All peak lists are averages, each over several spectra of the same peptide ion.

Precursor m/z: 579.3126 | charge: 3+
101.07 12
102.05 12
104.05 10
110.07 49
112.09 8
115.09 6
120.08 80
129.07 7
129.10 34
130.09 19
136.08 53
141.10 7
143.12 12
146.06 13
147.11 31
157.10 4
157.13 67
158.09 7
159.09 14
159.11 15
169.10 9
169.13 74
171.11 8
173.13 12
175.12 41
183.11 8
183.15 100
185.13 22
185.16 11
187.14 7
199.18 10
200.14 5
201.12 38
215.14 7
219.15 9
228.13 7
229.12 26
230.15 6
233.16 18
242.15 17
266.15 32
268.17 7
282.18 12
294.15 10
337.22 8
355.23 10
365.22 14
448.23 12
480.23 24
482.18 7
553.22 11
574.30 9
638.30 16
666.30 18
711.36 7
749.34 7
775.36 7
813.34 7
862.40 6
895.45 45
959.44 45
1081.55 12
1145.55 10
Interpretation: ALPLPVSVPSHC[+57.0215]ALM[+15.9949]K
Confidence: 99%
Elemental formula: C77H130N20O21S2 | Intensity explained: 40% | Protein: Malonyl CoA-acyl carrier protein transacylase (fabD, P0AAI9) | Residues: 191-206 | Protein's organism: Escherichia coli
Ion assignments:
Imm-M	104.05
Imm-H	110.07
y1-H2O	129.10
y1-NH3	130.09
y1	147.11
a2	157.13
b2	185.13
y2-CH4SO	230.15
b3	282.18
y2	294.15
y8-CH4SO++	448.23
y8++	480.23
internal PSHC[+57.0215]	482.18
internal PSHC[+57.0215]A	553.22
y5-CH4SO	574.30
y5	638.30
internal PSHC[+57.0215]AL	666.30
y6-CH4SO	711.36
y6	775.36
y7	862.40
y8-CH4SO	895.45
y8	959.44
y10-CH4SO	1081.55
y10	1145.55

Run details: The sample was taken from Escherichia coli. The data were collected using HCD fragmentation.